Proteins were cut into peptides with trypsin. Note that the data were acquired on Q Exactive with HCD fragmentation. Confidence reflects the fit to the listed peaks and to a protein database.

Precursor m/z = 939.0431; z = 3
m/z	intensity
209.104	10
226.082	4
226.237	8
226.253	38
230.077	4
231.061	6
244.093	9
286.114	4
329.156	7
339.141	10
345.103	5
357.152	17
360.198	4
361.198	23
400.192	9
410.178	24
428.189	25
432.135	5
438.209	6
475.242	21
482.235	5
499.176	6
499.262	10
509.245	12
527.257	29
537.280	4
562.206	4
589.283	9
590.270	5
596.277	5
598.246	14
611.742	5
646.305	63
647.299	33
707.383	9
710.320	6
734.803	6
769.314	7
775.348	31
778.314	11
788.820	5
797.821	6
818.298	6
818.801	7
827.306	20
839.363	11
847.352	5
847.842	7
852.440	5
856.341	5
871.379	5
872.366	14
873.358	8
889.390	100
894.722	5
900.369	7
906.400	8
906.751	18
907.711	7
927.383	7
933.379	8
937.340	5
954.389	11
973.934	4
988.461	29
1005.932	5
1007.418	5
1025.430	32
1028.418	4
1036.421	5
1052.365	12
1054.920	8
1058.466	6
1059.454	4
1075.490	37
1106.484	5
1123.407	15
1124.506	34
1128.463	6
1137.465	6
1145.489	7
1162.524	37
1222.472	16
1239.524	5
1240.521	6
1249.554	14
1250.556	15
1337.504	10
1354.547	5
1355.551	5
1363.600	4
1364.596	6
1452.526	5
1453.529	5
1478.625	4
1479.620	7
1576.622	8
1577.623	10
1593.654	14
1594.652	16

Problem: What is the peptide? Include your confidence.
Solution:
1) GGGGGAAVS[Phospho]GGEDAVDDNSSSVNEGNNWR [almost certain]

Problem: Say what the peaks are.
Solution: y2 = 361.198; y3 = 475.242; y4 = 589.283; y5 = 646.305; y6 = 775.348; y7 = 889.390; y8 = 988.461; y9 = 1075.490; y10 = 1162.524; y11 = 1249.554; y12 = 1363.600; y13 = 1478.625; y14 = 1593.654; b5 = 286.114; b6 = 357.152; b7 = 428.189; b8 = 527.257; b12 = 937.340; b13 = 1052.365; b14 = 1123.407; b15 = 1222.472; b16 = 1337.504; b17 = 1452.526; y7-H2O = 871.379; y7-NH3 = 872.366; y9-NH3 = 1058.466; y10-NH3 = 1145.489; y14-NH3 = 1576.622; y14-NH3 2+ = 788.820; b6-H2O = 339.141; b7-H2O = 410.178; b8-H2O = 509.245; b9-H3PO4 = 596.277; b11-H3PO4 = 710.320; b12-H3PO4 = 839.363; b13-H3PO4 = 954.389; b14-H3PO4 = 1025.430; b15-H3PO4 = 1124.506; b16-H3PO4 = 1239.524; b17-H3PO4 = 1354.547; a6 = 329.156; a7 = 400.192; a8 = 499.262; internal-NE-H2O = 226.082; internal-DN = 230.077; internal-DD = 231.061; internal-NE = 244.093; internal-DDN = 345.103; internal-DDNS = 432.135; b16-H3PO4 13C = 1240.521; y11 13C = 1250.556; b17-H3PO4 13C = 1355.551; y12 13C = 1364.596; b17 13C = 1453.529; y13 13C = 1479.620; y14-NH3 13C = 1577.623; y14 13C = 1594.652

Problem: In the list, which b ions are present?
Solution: b5, b6, b7, b8, b12, b13, b14, b15, b16 and b17.